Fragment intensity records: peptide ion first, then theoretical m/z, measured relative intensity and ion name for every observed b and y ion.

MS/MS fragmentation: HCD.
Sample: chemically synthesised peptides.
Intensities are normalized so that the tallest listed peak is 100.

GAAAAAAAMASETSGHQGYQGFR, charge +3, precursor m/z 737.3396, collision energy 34
129.066; 45 <b2>
136.074; 22 <imm. Y>
175.119; 55 <y1>
200.103; 100 <b3>
271.140; 77 <b4>
322.187; 7 <y2>
342.177; 63 <b5>
364.180; 7 <y6^2+>
379.209; 21 <y3>
413.214; 41 <b6>
484.251; 19 <b7>
496.738; 7 <y8^2+>
507.267; 14 <y4>
555.289; 6 <b8>
568.765; 9 <y10^2+>
619.289; 18 <y11^2+>
670.331; 14 <y5>
683.810; 16 <y12^2+>
727.352; 75 <y6>
762.845; 53 <y14^2+>
828.365; 42 <y15^2+>
855.411; 60 <y7>
863.884; 54 <y16^2+>
899.402; 55 <y17^2+>
934.921; 49 <y18^2+>
970.439; 30 <y19^2+>
992.470; 42 <y8>
1005.958; 8 <y20^2+>
1049.491; 47 <y9>
1136.523; 58 <y10>
1237.571; 62 <y11>
1355.601; 6 <b16>
1366.613; 29 <y12>
1453.646; 56 <y13>
1524.683; 44 <y14>
1655.723; 9 <y15>

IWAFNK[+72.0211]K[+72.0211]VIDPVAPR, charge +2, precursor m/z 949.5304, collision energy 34
175.119; 11 <y1>
272.172; 22 <y2>
300.171; 18 <b2>
343.209; 9 <y3>
371.208; 11 <b3>
442.277; 1 <y4>
539.330; 100 <y5>
632.319; 3 <b5>
633.874; 1 <y10^2+>
654.357; 10 <y6>
767.441; 13 <y7>
832.435; 4 <b6>
866.509; 18 <y8>
1032.551; 2 <b7>
1066.625; 20 <y9>
1131.620; 1 <b8>
1266.742; 9 <y10>
1380.785; 11 <y11>
1527.853; 8 <y12>
1598.890; 7 <y13>

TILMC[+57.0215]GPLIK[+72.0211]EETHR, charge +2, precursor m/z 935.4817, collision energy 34
175.119; 92 <y1>
215.139; 100 <b2>
312.178; 11 <y2>
328.223; 63 <b3>
413.226; 10 <y3>
492.759; 7 <y7^2+>
542.268; 24 <y4>
597.828; 11 <y9^2+>
671.311; 28 <y5>
871.427; 71 <y6>
984.511; 27 <y7>
1097.595; 11 <y8>
1194.648; 43 <y9>
1251.669; 95 <y10>

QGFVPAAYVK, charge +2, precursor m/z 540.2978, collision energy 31
147.113; 22 <y1>
186.087; 12 <b2>
246.181; 11 <y2>
276.163; 1 <y5^2+>
324.689; 27 <y6^2+>
333.156; 23 <b3>
374.224; 2 <y7^2+>
409.245; 9 <y3>
432.224; 1 <b4>
480.282; 10 <y4>
551.319; 7 <y5>
600.314; 1 <b6>
648.372; 100 <y6>
671.351; 2 <b7>
747.440; 12 <y7>
894.508; 9 <y8>
933.483; 1 <b9>
951.530; 5 <y9>

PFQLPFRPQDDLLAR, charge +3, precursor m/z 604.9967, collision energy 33
175.119; 33 <y1>
245.128; 29 <b2>
373.187; 37 <b3>
472.324; 25 <y4>
486.271; 5 <b4>
556.306; 5 <b9^2+>
583.324; 5 <b5>
587.351; 13 <y5>
664.359; 100 <y11^2+>
720.902; 59 <y12^2+>
784.417; 10 <b13^2+>
784.931; 68 <y13^2+>
858.465; 65 <y14^2+>
927.489; 12 <y8>
1111.605; 13 <b9>

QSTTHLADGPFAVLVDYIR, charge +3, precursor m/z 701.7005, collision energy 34
175.119; 32 <y1>
216.098; 4 <b2>
288.203; 5 <y2>
451.266; 49 <y3>
456.215; 9 <b9^2+>
504.741; 19 <b10^2+>
566.293; 40 <y4>
578.275; 10 <b11^2+>
613.794; 8 <b12^2+>
663.328; 1 <b13^2+>
665.362; 82 <y5>
668.336; 6 <b6>
739.373; 5 <b7>
778.446; 100 <y6>
854.400; 6 <b8>
877.514; 54 <y7>
911.422; 31 <b9>
948.551; 32 <y8>
1095.620; 12 <y9>
1155.543; 6 <b11>
1192.672; 1 <y10>
1226.580; 12 <b12>
1249.694; 3 <y11>
1325.648; 3 <b13>
1364.721; 2 <y12>
1435.758; 2 <y13>

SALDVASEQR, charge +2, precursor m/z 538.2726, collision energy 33
159.076; 35 <b2>
175.119; 17 <y1>
272.160; 6 <b3>
303.178; 21 <y2>
345.182; 1 <y6^2+>
387.187; 22 <b4>
432.220; 6 <y3>
486.256; 3 <b5>
519.252; 42 <y4>
590.289; 100 <y5>
689.358; 55 <y6>
804.385; 88 <y7>
917.469; 29 <y8>

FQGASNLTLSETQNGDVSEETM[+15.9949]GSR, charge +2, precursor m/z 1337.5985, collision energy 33
175.119; 59 <y1>
276.134; 64 <b2>
319.172; 47 <y3>
333.156; 43 <b3>
404.193; 30 <b4>
466.208; 27 <y4>
491.225; 13 <b5>
567.255; 56 <y5>
605.268; 21 <b6>
696.298; 33 <y6>
718.352; 50 <b7>
819.400; 22 <b8>
825.341; 25 <y7>
912.373; 100 <y8>
1011.441; 52 <y9>
1183.490; 47 <y11>
1297.532; 52 <y12>
1425.591; 14 <y13>
1526.639; 45 <y14>
1655.681; 21 <y15>
1742.713; 62 <y16>
1855.797; 17 <y17>
1956.845; 23 <y18>

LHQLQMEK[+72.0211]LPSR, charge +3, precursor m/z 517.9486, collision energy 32
175.119; 20 <y1>
180.106; 8 <y3^2+>
236.648; 1 <y4^2+>
246.650; 1 <b4^2+>
251.150; 18 <b2>
262.151; 7 <y2>
310.679; 3 <b5^2+>
359.204; 100 <y3>
379.209; 19 <b3>
401.227; 3 <y6^2+>
472.288; 30 <y4>
492.293; 8 <b4>
540.779; 6 <b8^2+>
587.318; 1 <y9^2+>
620.352; 14 <b5>
651.348; 1 <y10^2+>
672.404; 20 <y5>
751.392; 4 <b6>
801.446; 8 <y6>
880.435; 7 <b7>
932.487; 6 <y7>
1080.551; 5 <b8>
1193.635; 1 <b9>

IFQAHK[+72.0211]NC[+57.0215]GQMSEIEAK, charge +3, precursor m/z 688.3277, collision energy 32
147.113; 44 <y1>
218.150; 88 <y2>
261.160; 54 <b2>
347.193; 39 <y3>
389.218; 10 <b3>
399.219; 2 <b6^2+>
404.199; 2 <y7^2+>
456.240; 20 <b7^2+>
460.277; 43 <y4>
468.229; 4 <y8^2+>
564.766; 17 <b9^2+>
589.319; 27 <y5>
597.314; 8 <b5>
676.351; 85 <y6>
737.832; 1 <b12^2+>
797.430; 20 <b6>
807.392; 100 <y7>
858.895; 4 <b14^2+>
911.473; 21 <b7>
923.417; 2 <b15^2+>
935.450; 24 <y8>
958.935; 1 <b16^2+>
992.472; 34 <y9>
1071.504; 1 <b8>
1128.526; 3 <b9>
1152.502; 1 <y10>
1256.584; 1 <b10>